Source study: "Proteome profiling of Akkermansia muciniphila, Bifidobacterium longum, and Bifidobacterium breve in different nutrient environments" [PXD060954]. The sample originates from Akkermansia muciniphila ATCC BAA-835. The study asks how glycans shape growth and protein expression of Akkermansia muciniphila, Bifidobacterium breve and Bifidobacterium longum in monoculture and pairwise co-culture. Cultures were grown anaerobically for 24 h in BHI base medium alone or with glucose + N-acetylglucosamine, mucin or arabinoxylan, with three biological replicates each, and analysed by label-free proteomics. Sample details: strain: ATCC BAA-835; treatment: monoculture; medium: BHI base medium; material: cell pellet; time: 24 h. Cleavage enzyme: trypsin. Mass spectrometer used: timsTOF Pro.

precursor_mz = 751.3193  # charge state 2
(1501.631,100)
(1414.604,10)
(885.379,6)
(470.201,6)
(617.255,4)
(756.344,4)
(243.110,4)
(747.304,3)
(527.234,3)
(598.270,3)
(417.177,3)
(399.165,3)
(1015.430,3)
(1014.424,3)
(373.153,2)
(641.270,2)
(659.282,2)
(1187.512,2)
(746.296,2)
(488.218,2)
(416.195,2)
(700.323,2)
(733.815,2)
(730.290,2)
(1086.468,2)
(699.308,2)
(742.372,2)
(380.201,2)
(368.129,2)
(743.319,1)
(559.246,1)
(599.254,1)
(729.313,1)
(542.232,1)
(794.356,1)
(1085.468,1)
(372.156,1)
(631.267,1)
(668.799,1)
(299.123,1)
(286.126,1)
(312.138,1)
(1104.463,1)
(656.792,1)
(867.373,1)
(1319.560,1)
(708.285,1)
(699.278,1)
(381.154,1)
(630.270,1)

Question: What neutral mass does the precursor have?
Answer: The value is 1500.624 Da, the product of (m/z − 1.00728) and 2.

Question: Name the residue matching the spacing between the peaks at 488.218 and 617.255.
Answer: The distance between the peaks is 129.037, which fits the residue mass of glutamate (E), 129.043.

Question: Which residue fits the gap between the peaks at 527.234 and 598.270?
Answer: The separation is 71.036, consistent with alanine (A) at residue mass 71.037.

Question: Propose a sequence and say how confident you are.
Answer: {"SPMTAEEGTAFHHS": "confident"}

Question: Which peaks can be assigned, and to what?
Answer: precursor (1501.631) | y13 (1414.604) | y8 (885.379) | b5-H2O (470.201) | b6 (617.255) | y7 (756.344) | y2 (243.110) | y4 (527.234) | y5 (598.270) | b4 (417.177) | b4-H2O (399.165) | y9 isotope (1015.430) | y9 (1014.424) | y12++ (659.282) | b7 (746.296) | b5 (488.218) | y10 isotope (1086.468) | y6 (699.308) | b6-H2O (599.254) | y10 (1085.468) | b11-H2O (1104.463) | y8-H2O (867.373) | b12++ (630.270)

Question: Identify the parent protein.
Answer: Glutamate decarboxylase (Amuc_0372, B2UN99), residues 453 to 466.